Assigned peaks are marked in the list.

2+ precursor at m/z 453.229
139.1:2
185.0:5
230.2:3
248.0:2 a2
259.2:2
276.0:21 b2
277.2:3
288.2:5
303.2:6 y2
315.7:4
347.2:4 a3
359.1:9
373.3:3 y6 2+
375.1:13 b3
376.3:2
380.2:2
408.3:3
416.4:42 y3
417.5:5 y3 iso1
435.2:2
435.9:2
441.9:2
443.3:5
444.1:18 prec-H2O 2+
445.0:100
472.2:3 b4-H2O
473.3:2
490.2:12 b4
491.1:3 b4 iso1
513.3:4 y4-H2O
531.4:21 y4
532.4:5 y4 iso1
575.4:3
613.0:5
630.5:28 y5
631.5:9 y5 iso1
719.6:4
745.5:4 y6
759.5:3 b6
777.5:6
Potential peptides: {"C[Carbamidomethyl]DVDIRK": "fairly high", "QM[Oxidation]GQNLAK": "very low"}
Elemental formula: C36H64N12O13S
Observed mass: 904.443 Da

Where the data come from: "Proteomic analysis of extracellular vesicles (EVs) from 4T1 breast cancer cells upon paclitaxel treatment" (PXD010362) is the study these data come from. The sample was taken from Mus musculus. Mass spectrometer: LTQ Orbitrap Elite. The fragment scans are low resolution (about ±0.5 m/z).